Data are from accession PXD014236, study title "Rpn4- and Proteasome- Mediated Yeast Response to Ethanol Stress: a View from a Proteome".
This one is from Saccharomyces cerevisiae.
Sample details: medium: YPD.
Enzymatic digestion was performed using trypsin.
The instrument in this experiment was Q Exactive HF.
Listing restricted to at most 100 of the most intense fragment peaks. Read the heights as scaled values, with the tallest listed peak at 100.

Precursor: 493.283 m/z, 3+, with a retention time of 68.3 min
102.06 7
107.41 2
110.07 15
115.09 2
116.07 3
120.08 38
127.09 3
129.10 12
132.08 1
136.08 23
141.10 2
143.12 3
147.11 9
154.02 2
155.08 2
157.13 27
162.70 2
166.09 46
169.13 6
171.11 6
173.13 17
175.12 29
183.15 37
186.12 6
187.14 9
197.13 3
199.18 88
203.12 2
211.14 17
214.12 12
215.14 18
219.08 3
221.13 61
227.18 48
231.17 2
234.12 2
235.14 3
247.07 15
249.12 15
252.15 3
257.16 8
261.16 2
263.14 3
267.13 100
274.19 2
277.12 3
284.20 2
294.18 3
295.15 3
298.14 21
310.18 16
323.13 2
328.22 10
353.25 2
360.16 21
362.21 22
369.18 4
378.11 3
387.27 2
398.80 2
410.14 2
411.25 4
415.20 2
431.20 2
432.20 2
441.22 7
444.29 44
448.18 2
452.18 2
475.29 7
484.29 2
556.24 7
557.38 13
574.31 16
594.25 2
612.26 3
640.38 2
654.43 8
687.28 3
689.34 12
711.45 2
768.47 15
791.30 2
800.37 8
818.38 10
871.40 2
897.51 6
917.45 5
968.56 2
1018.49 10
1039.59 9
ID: IVPEAAEGGPIGLVR, 0.90
Theoretical neutral mass: 1476.8300 Da | Bonds covered: 11 of 14 | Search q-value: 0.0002 | From protein: Dihydroxy-acid dehydratase, mitochondrial (ILV3, P39522) | Location: 511-525 | Measured neutral mass: 1476.827 Da | Residues the ladder does not order: I1-E4
Annotation:
ion	m/z
imm E	102.06
y1	175.12
y2-NH3	257.16
y2	274.19
y3	387.27
y4	444.29
y5	557.38
y6	654.43
y7	711.45
y8	768.47
y9	897.51
y10	968.56
y11	1039.59